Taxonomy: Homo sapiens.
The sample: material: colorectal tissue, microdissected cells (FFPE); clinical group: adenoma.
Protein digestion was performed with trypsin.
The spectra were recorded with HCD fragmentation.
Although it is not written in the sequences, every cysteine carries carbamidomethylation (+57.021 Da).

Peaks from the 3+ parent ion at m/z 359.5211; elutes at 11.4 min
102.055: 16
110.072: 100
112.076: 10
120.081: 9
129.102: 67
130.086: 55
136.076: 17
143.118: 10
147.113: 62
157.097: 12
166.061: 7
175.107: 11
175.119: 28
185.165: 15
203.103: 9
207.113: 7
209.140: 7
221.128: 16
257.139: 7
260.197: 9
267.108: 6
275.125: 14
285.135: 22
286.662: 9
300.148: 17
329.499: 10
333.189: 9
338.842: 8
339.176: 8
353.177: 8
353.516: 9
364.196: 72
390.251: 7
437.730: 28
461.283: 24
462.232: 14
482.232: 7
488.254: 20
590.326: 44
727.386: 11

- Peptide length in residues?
  9 residues.

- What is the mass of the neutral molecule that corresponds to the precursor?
  From (m/z − 1.00728) × 3 we get 1075.541 Da.

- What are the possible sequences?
  * TTFHEASRK (almost certain)

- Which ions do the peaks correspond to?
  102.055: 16 [imm. E]
110.072: 100 [imm. H]
112.076: 10 [n/a]
120.081: 9 [imm. F]
129.102: 67 [y1-H2O]
130.086: 55 [y1-NH3]
136.076: 17 [n/a]
143.118: 10 [n/a]
147.113: 62 [y1]
157.097: 12 [n/a]
166.061: 7 [n/a]
175.107: 11 [a2]
175.119: 28 [n/a]
185.165: 15 [n/a]
203.103: 9 [b2]
207.113: 7 [n/a]
209.140: 7 [n/a]
221.128: 16 [n/a]
257.139: 7 [internal-FH-CO]
260.197: 9 [n/a]
267.108: 6 [internal-HE]
275.125: 14 [n/a]
285.135: 22 [internal-FH]
286.662: 9 [y5-H2O^2]
300.148: 17 [n/a]
329.499: 10 [n/a]
333.189: 9 [n/a]
338.842: 8 [n/a]
339.176: 8 [n/a]
353.177: 8 [n/a]
353.516: 9 [prec-H2O^3]
364.196: 72 [y6^2]
390.251: 7 [n/a]
437.730: 28 [y7^2]
461.283: 24 [y4]
462.232: 14 [n/a]
482.232: 7 [n/a]
488.254: 20 [y8^2]
590.326: 44 [y5]
727.386: 11 [y6]